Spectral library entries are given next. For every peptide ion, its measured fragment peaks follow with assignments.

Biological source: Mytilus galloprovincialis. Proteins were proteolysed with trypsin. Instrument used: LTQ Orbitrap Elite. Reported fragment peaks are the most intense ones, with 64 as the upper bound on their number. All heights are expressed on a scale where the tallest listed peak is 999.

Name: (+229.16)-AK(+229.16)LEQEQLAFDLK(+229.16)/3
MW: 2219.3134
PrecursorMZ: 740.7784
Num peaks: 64
101.070 54 immonium Q
102.054 39 immonium E
110.071 92
120.080 112 immonium F
136.076 35
159.091 60
201.123 32
230.170 450 tag ion
253.241 724
255.248 59
255.261 767
258.107 27
261.268 999
273.211 41 a1
301.207 54 b1
331.232 30
349.303 38
376.275 297 y1
426.805 28
489.358 430 y2
501.335 49
579.851 49
604.385 285 y3
629.382 34
643.378 48 b7²⁺
658.461 39 b2
700.419 29
742.458 36
744.406 100
751.452 342 y4
822.494 388 y5
857.485 42 b11-H2O²⁺
872.594 28 a4
899.587 32
900.593 83 b4
935.572 216 y6
936.486 33
945.552 34
972.569 31
1000.564 38
1022.569 29
1028.644 65 b5
1046.615 29 y7-NH3
1063.630 45 y7
1105.473 28
1128.618 45
1142.645 28
1157.693 121 b6
1178.576 28
1193.664 43
1230.520 28
1241.707 41
1242.694 32
1257.756 41 a7
1285.736 129 b7
1289.367 27
1398.820 72 b8
1462.970 31
1575.837 56
1667.905 41
1837.583 37
1907.996 59
1909.881 34
1921.693 33
Estimated confidence: firm

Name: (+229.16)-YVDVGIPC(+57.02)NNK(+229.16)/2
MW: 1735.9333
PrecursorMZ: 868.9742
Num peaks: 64
110.071 20
143.118 18
188.160 57
229.166 23
230.095 36 internal PC(+57.02)-CO
230.170 811 tag ion
253.241 532
255.248 35
257.255 662
258.091 40 internal PC(+57.02)
259.274 729
313.243 20
330.269 26
349.305 32
365.238 185 a1
372.132 21 internal PC(+57.02)N
376.275 92 y1
393.233 300 b1
429.086 19
464.305 46 a2
486.173 19 internal PC(+57.02)NN
487.159 21
490.319 68 y2
492.301 94 b2
504.188 36
535.343 31
604.361 103 y3
607.328 739 b3
678.400 59 a4
686.293 36
703.317 29
704.316 107
706.333 30
706.396 145 b4
707.318 27
735.416 20
763.418 725 b5
765.393 32
775.357 25
816.422 40
843.428 23
844.419 111 y5-NH3
848.507 204 a6
860.440 36
861.443 999 y5
876.502 316 b6
883.597 18
974.526 23 y6
1031.550 84 y7
1081.431 20
1102.791 19
1130.614 59 y8
1165.704 19
1245.642 37 y9
1322.527 27
1344.701 55 y10
1386.045 22
1499.849 28
1508.748 20
1546.580 20
1579.784 56
1581.795 82
1644.157 24
1665.293 24
Estimated confidence: firm

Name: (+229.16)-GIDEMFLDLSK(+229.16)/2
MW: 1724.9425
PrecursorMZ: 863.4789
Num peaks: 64
108.166 48
110.071 119
120.081 79 immonium F
147.079 50
175.119 66
230.170 513 tag ion
248.181 99
253.241 678
257.255 836
261.268 999
286.140 49
287.055 45
287.192 71 b1
313.303 59
317.659 58
327.723 45
327.743 46
351.742 50
372.280 102 a2
376.275 119 y1
429.089 45
453.874 54
463.307 114 y2
470.184 50
482.899 56
506.446 46
515.303 214 b3
568.460 52
576.390 191 y3
595.099 52
621.917 48
622.553 55
644.343 250 b4
647.633 49
655.453 54
681.673 55
691.416 116 y4
699.423 97
725.392 53
747.387 167 a5
775.385 155 b5
793.661 59
796.538 59
804.505 76 y5
822.410 60
822.479 57
891.891 65
900.442 59
922.451 161 b6
951.570 118 y6
968.873 69
1020.363 65
1049.432 68
1051.940 68
1150.561 323 b8
1184.747 74
1263.646 95 b9
1265.690 77
1272.633 71
1431.181 74
1441.811 88
1479.352 82
1568.810 260
1571.815 134
Estimated confidence: firm

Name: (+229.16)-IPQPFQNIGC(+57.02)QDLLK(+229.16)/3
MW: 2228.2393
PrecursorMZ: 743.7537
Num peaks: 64
101.070 117 immonium Q
110.071 166
120.081 180 immonium F
131.946 47
136.076 98
141.102 75
169.096 47
186.123 47
217.134 151
226.118 111
230.170 493 tag ion
242.645 48
248.180 64
253.242 468
257.255 486
261.268 629
315.258 85 a1
343.254 409 b1
373.187 52 internal QPF
376.276 468 y1
440.307 70 b2
457.332 123
489.359 326 y2
505.297 80
540.370 83 a3
568.366 999 b3
602.444 289 y3
607.715 52
640.365 92
647.194 48
648.452 48
668.360 485
678.365 53
704.050 47
717.471 228 y4
772.428 51
781.444 286
785.504 52
812.485 226 b5
843.568 55
845.517 74
880.511 171
933.294 51
940.540 91 b6
974.720 59
1053.069 55
1054.579 83 b7
1062.583 278 y7
1118.476 68
1155.799 61
1176.672 63
1209.088 57
1279.322 66
1287.193 64
1292.661 64
1352.937 58
1441.062 62
1489.814 65
1505.098 63
1760.052 74
1807.652 74
1829.143 78
1830.898 84
1846.165 83
Estimated confidence: firm

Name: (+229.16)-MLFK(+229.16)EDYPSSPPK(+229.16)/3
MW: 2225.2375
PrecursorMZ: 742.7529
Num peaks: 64
110.071 74
120.081 80 immonium F
136.076 62 immonium Y
143.118 32
157.098 51
185.093 40
188.160 46
230.171 525 tag ion
248.181 105
253.242 559
254.114 27
255.249 73
257.256 724
261.269 999
333.217 47 a1
361.211 104 b1
376.277 225 y1
390.002 26
412.256 25
413.258 75
415.268 46
473.329 284 y2
474.297 84 b2
489.360 31
554.844 28
570.383 457 y3
611.851 64 b6²⁺
621.361 50 b3
657.414 103 y4
657.981 28
697.927 25
744.445 93 y5
749.404 34 internal FK(+229.16)ED
782.256 29
785.422 25 b9²⁺
841.498 267 y6
848.793 27
850.412 24
855.421 24
862.488 90
950.543 46
993.526 39
1004.558 89 y7
1064.559 50
1065.569 216
1067.574 161
1070.493 36
1119.594 39 y8
1195.695 30
1219.591 30
1222.699 154 b6
1227.623 75
1249.641 36
1277.114 32
1288.518 32
1342.433 31
1351.250 31
1383.711 35
1407.691 30
1434.739 32
1530.956 31
1540.724 34
1851.986 38
1910.948 58
Estimated confidence: firm

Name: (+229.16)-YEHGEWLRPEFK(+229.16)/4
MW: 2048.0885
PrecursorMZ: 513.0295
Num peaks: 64
102.054 53 immonium E
110.071 999 immonium H
112.087 23 immonium R-NH3
120.081 45 immonium F
136.076 57 immonium Y
159.092 180 immonium W
176.159 20
221.103 25
227.103 23 internal PE
230.171 219 tag ion
253.165 52
253.242 277
257.255 316
259.274 427
272.175 24
365.239 94 a1
373.151 33 internal GEW
376.276 112 y1
389.251 24
393.234 240 b1
456.272 40 internal WLR
494.281 208 a2
521.271 27
522.276 752 b2
523.344 111 y2
526.308 49
558.949 20
560.286 54
639.397 28
652.385 40 y3
673.369 30
716.354 27 b4
749.440 300 y4
787.412 43
800.777 20
817.403 23 a5
845.394 90 b5
866.518 38
888.508 49 y5-NH3
985.161 23
1033.509 40
1047.573 76
1049.581 44
1051.578 21
1112.732 21
1161.609 24
1168.880 22
1176.622 29
1178.622 45
1215.619 38
1232.646 67
1233.640 234
1235.650 108
1332.312 21
1343.871 22
1346.972 22
1390.772 69 y9
1477.019 24
1509.677 22
1635.772 26
1736.687 26
1799.403 27
1814.430 32
1912.537 30
Estimated confidence: firm